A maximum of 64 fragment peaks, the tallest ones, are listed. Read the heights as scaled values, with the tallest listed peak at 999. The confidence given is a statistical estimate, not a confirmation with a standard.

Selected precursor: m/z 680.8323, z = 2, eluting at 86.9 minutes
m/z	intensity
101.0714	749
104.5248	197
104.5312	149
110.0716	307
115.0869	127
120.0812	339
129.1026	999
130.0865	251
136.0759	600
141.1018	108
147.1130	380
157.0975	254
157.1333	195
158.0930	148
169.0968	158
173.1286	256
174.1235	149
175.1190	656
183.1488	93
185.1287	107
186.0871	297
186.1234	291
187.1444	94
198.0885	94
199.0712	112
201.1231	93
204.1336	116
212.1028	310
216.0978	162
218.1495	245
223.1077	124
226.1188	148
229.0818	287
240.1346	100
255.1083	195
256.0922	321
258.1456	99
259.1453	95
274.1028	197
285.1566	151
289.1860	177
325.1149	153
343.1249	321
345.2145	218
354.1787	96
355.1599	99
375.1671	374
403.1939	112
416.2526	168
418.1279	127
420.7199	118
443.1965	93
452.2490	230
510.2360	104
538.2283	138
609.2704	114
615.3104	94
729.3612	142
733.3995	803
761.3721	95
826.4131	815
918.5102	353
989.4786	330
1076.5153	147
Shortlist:
1. VGQSYPNYYAAK (99%)
PTMs: none; Formula: C63H89N15O19; Precursor error: +3.0 ppm; Backbone bonds with an ion: 10 of 11; Source protein: asparagine synthase (glutamine-hydrolyzing) (BB0123, A0A0H3LGE1); Location: 344-355; Taxon: Bordetella bronchiseptica
Fragment annotation: {"101.0714": "imm Q", "129.1026": "a2", "130.0865": "y1-NH3", "136.0759": "imm Y", "147.1130": "y1", "157.0975": "b2", "201.1231": "y2-NH3", "218.1495": "y2", "285.1566": "b3", "289.1860": "y3", "354.1787": "b4-H2O", "355.1599": "b4-NH3", "375.1671": "int(YPN)", "452.2490": "y4", "538.2283": "int(YPNY)", "609.2704": "int(PNYYA)", "615.3104": "y5", "729.3612": "y6", "826.4131": "y7", "989.4786": "y8", "1076.5153": "y9"}
Likely also present: GDTVIDTDEAPTK [z=2] - b3 274.1028, y3 345.2145, y4 416.2526, y7 761.3721

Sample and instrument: Sample source (organism): Bordetella bronchiseptica. Sample details: material: cells; medium: Stainer-Scholte medium. The peptides result from digestion with trypsin. Tandem mass spectra were obtained on Q Exactive.